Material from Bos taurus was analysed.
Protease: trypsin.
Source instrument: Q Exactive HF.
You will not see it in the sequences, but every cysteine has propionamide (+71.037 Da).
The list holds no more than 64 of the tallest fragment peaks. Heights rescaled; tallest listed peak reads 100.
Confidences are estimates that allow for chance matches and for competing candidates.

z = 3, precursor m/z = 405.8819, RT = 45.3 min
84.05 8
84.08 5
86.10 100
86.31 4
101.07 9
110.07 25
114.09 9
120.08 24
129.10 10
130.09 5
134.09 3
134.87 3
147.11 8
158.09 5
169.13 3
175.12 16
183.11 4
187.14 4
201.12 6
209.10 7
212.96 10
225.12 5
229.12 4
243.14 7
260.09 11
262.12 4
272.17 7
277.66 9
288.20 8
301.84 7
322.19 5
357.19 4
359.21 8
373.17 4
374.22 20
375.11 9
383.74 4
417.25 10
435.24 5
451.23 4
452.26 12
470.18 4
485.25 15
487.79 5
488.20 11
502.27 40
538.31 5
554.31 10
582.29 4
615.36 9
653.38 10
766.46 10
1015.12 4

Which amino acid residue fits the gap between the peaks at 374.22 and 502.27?
The step is 128.05; glutamine (Q) has residue mass 128.06 and matches it.

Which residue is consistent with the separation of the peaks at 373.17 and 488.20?
gap=115.03; residue=aspartate (D); residue mass=115.03

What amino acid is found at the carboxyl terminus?
R, arginine.

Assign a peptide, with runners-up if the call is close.
- LDSGDLLQQAR (0.99)

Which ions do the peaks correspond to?
84.05 (Imm-Q-NH3), 86.10 (Imm-L/I), 101.07 (Imm-Q), 158.09 (y1-NH3), 175.12 (y1), 201.12 (a2), 229.12 (b2), 260.09 (int DSG), 357.19 (y3-NH3), 373.17 (b4), 374.22 (y3), 375.11 (int DSGD), 485.25 (y4-NH3), 488.20 (b5), 502.27 (y4), 615.36 (y5)

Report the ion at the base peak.
m/z 86.10, ion Imm-L/I, the immonium ion of leucine or isoleucine.

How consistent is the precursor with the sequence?
The theoretical value, m/z 405.8824, yields a relative error of -1.4 ppm.

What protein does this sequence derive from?
Nicotinate phosphoribosyltransferase (NAPRT, A5PK51), residues 319 to 329 (shared; other genes: 1).

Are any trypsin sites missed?
The peptide contains none.